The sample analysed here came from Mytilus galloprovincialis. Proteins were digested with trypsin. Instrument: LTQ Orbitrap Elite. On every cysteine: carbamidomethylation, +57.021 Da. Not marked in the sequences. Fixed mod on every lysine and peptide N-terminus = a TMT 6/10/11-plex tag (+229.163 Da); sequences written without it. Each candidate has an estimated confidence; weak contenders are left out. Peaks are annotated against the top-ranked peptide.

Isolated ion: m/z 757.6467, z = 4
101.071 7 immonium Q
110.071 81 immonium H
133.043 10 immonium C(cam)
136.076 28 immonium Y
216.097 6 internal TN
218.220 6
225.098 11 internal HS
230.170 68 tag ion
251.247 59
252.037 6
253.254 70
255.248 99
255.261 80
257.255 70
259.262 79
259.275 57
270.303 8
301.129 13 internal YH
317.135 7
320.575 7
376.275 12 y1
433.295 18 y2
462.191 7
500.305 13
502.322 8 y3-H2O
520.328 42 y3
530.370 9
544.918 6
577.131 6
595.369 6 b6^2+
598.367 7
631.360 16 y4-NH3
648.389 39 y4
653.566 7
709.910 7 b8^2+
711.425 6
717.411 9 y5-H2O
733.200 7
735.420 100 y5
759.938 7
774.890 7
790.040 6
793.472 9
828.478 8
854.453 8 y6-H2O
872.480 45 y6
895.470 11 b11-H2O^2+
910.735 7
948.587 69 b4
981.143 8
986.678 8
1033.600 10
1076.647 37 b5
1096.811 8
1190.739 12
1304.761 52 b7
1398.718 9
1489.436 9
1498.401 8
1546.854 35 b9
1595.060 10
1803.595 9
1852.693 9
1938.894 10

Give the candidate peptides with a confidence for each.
{"VKFDQIDNQCTNAYHSQSGK": "confident, 99%"}

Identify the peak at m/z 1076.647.
At m/z 1076.647: b5, corresponding to the first 5 residues (VKFDQ), charge 1+.

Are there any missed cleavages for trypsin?
1, C-terminal to K2.

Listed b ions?
b4, b5, b6, b7, b8 and b9.

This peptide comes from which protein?
Uncharacterized protein (MGAL_10B060635, A0A8B6GB76), residues 252 to 271.